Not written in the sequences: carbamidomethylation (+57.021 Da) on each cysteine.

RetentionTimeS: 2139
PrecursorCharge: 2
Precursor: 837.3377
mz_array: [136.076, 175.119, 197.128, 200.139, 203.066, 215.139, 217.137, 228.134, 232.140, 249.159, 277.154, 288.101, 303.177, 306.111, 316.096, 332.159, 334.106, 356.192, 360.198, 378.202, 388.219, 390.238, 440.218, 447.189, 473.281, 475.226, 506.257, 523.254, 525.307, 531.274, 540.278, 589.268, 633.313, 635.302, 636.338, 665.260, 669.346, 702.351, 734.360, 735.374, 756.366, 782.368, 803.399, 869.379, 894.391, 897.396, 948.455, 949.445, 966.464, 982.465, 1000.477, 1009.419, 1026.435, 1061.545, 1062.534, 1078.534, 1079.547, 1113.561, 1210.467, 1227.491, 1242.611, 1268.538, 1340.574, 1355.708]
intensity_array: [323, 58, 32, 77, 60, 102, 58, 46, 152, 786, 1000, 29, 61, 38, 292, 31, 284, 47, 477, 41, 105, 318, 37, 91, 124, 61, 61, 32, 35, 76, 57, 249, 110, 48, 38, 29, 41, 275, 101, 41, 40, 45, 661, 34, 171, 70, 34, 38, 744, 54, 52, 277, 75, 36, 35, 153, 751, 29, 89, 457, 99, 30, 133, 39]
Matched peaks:
- 175.119: y1 +R
- 232.140: y2 +G
- 303.177: y3 +A
- 360.198: y4 +G
- 473.281: y5 +I
- 633.313: y6 +C
- 734.360: y7 +T
- 894.391: y8 +C
- 1009.419: y9 +D
- 1227.491: y10 +W[+31.9898]
- 1340.574: y11 +I
- 203.066: b2 +DS
- 334.106: b3 +M
- 447.189: b4 +I
- 665.260: b5 +W[+31.9898]
- 1210.467: y10-NH3
- 316.096: b3-H2O
- 306.111: a3
Possible peptides:
1. DSMIW[+31.9898]DCTCIGAGR (0.90)
Modifications: dioxidation on W5
Theoretical neutral mass: 1672.6644 Da
Precursor error: -2.1 ppm
Explained intensity: 30%
Bond coverage: 12 of 13
Protein: Fibronectin (FN1, P02751)
Observed mass: 1672.661 Da
Residues the ladder does not order: D1-S2

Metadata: The sample under study is from Homo sapiens. The study asks whether fibronectin fibril formation starts with an enzyme-dependent step before force transmission, namely fibronectin oxidation by lysyl oxidase family members. Mass spectrometry was used to detect oxidation of lysine residues on fibronectin. The protease here was trypsin. Fragmentation used: HCD.